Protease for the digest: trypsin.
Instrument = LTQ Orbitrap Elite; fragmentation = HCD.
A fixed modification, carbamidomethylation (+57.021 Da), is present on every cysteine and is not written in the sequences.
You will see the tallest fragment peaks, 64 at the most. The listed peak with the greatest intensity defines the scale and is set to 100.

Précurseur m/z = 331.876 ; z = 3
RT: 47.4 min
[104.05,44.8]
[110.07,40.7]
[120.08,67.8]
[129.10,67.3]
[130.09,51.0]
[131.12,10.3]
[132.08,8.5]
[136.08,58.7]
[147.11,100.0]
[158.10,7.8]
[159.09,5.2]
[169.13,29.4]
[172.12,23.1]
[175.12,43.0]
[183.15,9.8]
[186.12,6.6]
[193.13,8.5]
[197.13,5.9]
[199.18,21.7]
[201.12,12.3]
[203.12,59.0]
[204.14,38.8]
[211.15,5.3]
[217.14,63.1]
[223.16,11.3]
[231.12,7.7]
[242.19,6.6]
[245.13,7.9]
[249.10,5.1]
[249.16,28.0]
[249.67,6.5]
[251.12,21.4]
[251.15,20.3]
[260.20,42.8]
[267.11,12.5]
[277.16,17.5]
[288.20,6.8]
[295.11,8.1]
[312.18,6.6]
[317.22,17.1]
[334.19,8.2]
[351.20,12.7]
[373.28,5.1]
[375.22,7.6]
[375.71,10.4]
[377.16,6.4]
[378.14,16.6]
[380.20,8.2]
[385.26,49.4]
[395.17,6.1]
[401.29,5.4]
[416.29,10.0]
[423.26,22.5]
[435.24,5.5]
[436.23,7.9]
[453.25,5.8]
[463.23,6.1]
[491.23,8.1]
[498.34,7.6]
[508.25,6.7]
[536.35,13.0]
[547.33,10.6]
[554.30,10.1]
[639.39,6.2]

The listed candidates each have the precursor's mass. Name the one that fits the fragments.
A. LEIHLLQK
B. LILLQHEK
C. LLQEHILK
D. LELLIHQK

Select C (LLQEHILK). Matches (b and y ions) = 1 for A, 1 for B, 4 for C and 1 for D.

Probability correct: 95%
Peak labels: imm(H) = 110.07 | y1-H2O+ = 129.10 | y1-NH3+ = 130.09 | y1+ = 147.11 | a2+ = 199.18 | y2-H2O+ = 242.19 | y2+ = 260.20 | y3+ = 373.28 | y6-H2O++ = 375.22 | y6-NH3++ = 375.71 | QEH-H2O internal = 377.16 | QEH internal = 395.17 | LQEH internal = 508.25 | y5+ = 639.39